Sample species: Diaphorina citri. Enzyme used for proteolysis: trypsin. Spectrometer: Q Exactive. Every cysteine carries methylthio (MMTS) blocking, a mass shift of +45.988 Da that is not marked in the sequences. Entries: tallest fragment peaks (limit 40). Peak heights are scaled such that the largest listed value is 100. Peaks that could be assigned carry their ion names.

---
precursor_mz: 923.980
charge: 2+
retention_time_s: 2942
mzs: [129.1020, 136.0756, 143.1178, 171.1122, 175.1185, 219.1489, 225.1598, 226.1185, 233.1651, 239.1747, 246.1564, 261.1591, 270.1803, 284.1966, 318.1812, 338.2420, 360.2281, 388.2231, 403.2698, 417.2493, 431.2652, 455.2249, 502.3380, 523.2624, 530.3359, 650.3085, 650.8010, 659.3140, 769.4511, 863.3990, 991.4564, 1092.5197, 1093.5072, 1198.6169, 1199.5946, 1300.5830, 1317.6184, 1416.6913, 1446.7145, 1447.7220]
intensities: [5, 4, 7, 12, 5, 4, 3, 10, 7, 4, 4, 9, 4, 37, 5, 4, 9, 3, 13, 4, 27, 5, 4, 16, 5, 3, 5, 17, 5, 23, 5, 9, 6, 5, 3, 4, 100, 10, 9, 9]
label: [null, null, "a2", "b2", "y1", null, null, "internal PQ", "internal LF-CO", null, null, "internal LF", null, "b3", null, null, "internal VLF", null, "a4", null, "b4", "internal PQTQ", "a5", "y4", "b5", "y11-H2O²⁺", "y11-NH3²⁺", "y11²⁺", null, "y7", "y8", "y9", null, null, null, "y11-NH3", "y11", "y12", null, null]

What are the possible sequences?
* AVLFVPQTQPQDSFNR - 99%